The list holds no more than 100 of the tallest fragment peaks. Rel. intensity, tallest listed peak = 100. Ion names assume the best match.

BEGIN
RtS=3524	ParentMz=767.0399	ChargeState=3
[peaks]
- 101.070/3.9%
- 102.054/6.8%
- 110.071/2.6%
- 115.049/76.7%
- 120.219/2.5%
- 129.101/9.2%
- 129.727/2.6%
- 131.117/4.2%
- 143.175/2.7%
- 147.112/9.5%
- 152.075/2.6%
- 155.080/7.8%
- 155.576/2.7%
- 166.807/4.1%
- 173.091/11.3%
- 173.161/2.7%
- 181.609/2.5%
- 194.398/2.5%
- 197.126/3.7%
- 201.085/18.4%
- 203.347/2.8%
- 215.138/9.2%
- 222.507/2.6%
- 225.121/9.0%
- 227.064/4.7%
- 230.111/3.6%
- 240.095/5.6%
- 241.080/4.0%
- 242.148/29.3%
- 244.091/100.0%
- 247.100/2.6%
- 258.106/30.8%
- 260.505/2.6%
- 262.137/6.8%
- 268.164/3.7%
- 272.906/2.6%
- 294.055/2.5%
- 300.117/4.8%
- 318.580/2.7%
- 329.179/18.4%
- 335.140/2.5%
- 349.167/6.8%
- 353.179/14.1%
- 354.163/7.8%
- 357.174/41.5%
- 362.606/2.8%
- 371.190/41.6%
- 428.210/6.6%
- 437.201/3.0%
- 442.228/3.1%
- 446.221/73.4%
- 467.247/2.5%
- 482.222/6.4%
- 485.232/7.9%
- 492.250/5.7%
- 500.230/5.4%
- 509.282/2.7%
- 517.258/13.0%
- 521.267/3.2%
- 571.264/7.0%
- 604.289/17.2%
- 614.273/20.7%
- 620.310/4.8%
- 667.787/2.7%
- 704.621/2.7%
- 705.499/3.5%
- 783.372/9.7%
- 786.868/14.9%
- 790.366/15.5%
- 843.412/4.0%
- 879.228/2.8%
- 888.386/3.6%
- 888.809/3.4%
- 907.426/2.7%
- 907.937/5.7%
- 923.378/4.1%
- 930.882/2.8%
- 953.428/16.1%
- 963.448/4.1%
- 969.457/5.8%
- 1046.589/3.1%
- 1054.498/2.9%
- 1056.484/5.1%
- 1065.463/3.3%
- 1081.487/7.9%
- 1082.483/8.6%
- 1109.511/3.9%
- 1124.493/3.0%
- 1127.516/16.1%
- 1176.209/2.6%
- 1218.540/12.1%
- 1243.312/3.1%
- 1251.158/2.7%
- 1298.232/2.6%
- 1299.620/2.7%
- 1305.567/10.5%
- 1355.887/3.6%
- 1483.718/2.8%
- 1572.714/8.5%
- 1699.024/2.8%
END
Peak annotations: 101.07 immonium Q, 102.05 immonium E, 110.07 immonium H, 115.05 b1, 129.10 y1-H2O, 147.11 y1, 155.08 int(PG), 230.11 int(QE-CO), 240.10 int(QE-H2O), 242.15 int(LQ), 244.09 b2, 258.11 int(QE), 262.14 y2, 268.16 int(LPG), 300.12 int(PSD), 329.18 a3, 349.17 y3, 353.18 int(ELQ-H2O), 357.17 b3, 371.19 int(ELQ), 428.21 y4-H2O, 446.22 y4, 485.23 b4, 492.25 int(PGLSH), 500.23 y5-NH3, 517.26 y5, 604.29 y6, 614.27 b5, 620.31 int(PGLSHQ), 786.87 y14++, 790.37 y7, 843.41 y15++, 907.94 y16++, 953.43 y8, 963.45 y17-NH3++, 1081.49 y9, 1082.48 y9 13C, 1218.54 y10, 1305.57 y11
Proposed peptides:
1. (+43.01)-AELQELPGLSHQYWSAPSDK	99%
Modifications: carbamylation on the N-terminus
Mass error: +2.7 ppm
Share of listed intensity explained: 72%
Cleavages seen: 17 of 19
From protein: DNA repair nuclease/redox regulator APEX1 (APEX1, P27695)
Protein positions: 106-125
Measured neutral mass: 2298.098 Da

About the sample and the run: The sample comes from Homo sapiens. Sample conditions: clinical group: histologically normal; time: adult; material: CD4+ T cells; extract: basic reversed-phase peptide fractionation; method: basic reversed-phase fractionation, LTQ Orbitrap Velos; fraction: 24. Fragment ions were generated by HCD.